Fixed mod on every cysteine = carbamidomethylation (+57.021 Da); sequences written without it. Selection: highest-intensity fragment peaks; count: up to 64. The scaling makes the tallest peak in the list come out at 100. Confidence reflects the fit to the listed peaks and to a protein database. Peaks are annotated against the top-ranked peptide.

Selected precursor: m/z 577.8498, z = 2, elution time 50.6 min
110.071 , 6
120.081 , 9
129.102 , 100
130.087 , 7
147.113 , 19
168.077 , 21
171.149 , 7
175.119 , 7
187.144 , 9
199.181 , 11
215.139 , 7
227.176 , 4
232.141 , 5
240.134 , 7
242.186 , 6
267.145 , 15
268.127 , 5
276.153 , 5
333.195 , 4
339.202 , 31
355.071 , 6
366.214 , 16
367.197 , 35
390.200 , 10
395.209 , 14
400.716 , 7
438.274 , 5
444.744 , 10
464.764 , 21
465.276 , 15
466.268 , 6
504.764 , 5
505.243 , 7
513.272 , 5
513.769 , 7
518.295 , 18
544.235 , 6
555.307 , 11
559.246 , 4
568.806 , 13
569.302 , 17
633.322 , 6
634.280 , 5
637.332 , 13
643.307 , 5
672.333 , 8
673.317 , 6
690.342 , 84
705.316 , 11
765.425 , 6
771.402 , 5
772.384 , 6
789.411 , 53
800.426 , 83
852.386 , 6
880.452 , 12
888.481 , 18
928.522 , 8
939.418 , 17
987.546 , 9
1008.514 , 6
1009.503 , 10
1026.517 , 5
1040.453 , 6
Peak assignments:
  175.12 y1
  199.18 a2
  227.18 b2
  339.20 b6-H2O²⁺
  400.72 y7²⁺
  464.76 y8²⁺
  800.43 y7
  928.52 y8
Possible sequences:
#1 LLKPQDTLAR - 0.90
Mods: none
Formula: C51H91N15O15
Calculated mass: 1153.6819 Da
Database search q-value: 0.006
Stretches of unproven order: P4-A9

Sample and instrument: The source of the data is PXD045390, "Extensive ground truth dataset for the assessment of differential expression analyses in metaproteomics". Digestion of the proteins employed trypsin. Run on Orbitrap Exploris 480, fragmented with HCD.